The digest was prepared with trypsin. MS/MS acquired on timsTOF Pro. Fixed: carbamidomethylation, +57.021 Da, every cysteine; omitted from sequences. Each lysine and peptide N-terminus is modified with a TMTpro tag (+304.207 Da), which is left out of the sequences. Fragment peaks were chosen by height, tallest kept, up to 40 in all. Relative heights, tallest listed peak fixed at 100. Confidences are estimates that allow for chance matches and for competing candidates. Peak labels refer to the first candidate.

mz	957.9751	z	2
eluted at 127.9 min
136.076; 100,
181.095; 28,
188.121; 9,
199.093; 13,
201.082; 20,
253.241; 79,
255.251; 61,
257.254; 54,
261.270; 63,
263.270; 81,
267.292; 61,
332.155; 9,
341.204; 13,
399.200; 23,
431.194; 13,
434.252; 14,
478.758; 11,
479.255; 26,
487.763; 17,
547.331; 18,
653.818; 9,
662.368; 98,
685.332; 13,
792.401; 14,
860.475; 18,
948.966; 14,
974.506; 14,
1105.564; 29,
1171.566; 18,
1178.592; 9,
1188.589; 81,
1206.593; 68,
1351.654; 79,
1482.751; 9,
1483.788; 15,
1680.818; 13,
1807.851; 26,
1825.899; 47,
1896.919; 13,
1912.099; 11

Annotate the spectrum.
y3 +NQA 332.155
b1 +E 434.252
b2 +L 547.331
b3 +D 662.368
b5 +PT 860.475
b6 +N 974.506
b7 +M 1105.564
b8 +T 1206.593
b10 +YI 1482.751
b13 +TNQ 1825.899
y7-H2O 792.401
b8-H2O 1188.589
b9-H2O 1351.654
b12-NH3 1680.818
b13-H2O 1807.851
precursor-H2O(2+) 948.966
immonium Y 136.076

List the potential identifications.
ELDPTNMTYITNQA, 0.99

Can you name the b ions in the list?
b1, b2, b3, b5, b6, b7, b8, b10 and b13.

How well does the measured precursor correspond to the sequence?
The calculated value is m/z 957.9755, and the resulting error is -0.5 ppm.

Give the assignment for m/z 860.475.
m/z 860.475 is identified as b5, representing the first 5 residues (ELDPT), charge 1+.